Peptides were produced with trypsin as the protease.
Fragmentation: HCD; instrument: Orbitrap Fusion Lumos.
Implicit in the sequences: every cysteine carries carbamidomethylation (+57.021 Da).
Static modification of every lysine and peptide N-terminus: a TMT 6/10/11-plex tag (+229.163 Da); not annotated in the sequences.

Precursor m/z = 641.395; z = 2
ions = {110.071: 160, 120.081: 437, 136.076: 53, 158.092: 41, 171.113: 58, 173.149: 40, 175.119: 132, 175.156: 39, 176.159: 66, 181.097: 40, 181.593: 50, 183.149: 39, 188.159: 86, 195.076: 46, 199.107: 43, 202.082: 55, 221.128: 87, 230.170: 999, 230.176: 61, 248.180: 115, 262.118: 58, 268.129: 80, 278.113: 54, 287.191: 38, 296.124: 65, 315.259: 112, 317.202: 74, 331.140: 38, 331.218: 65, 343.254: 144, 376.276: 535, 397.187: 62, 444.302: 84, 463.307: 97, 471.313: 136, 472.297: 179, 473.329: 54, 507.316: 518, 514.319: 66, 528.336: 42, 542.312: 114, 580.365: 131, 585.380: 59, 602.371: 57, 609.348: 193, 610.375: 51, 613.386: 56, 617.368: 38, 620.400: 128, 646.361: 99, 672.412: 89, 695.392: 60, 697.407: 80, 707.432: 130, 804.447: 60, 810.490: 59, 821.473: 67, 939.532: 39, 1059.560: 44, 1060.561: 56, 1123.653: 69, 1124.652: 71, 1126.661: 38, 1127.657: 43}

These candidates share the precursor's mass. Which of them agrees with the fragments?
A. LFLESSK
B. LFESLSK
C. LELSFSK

Answer: C
Matched fragment ions of the b and y series: 4 for A, 4 for B and 10 for C.

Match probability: 0.99
Fragment ions:
* 230.17 = tag ion
* 376.28 = y1
* 120.08 = Imm-F
* 472.30 = b2
* 343.25 = b1
* 315.26 = a1
* 463.31 = y2
* 672.41 = b4
* 444.30 = a2
* 697.41 = y4
* 585.38 = b3
* 810.49 = y5
* 610.38 = y3
* 939.53 = y6